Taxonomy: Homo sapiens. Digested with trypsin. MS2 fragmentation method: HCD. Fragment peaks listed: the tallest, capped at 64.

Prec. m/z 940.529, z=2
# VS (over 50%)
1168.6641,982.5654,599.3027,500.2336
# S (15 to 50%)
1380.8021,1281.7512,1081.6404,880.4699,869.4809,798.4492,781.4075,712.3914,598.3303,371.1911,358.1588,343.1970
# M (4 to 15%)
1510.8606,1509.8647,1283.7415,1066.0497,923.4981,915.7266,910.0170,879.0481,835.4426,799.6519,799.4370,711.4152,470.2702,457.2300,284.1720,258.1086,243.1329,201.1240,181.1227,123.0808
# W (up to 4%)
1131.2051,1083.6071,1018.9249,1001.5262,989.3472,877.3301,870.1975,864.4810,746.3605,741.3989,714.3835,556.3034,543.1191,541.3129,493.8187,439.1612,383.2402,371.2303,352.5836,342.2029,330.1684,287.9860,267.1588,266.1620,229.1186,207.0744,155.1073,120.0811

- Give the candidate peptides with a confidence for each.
  (+43.01)-VDIEVLSVLASLGASVHK (prob. 99%)

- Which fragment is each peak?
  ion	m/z
y2	284.1720
y3	383.2402
y4	470.2702
y5	541.3129
y6	598.3303
y7	711.4152
y8	798.4492
y9	869.4809
y10	982.5654
y11	1081.6404
y12	1168.6641
y13	1281.7512
y14	1380.8021
y15	1509.8647
b2	258.1086
b3	371.1911
b4	500.2336
b5	599.3027
b6	712.3914
y2-H2O	266.1620
b7-H2O	781.4075
b8-H2O	880.4699
a3	343.1970
internal LS	201.1240
internal DI	229.1186
internal IE	243.1329
internal IEV	342.2029
internal DIE	358.1588
internal SVLA	371.2303
internal DIEV	457.2300

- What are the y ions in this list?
  y2, y3, y4, y5, y6, y7, y8, y9, y10, y11, y12, y13, y14 and y15.

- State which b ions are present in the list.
  b2, b3, b4, b5 and b6.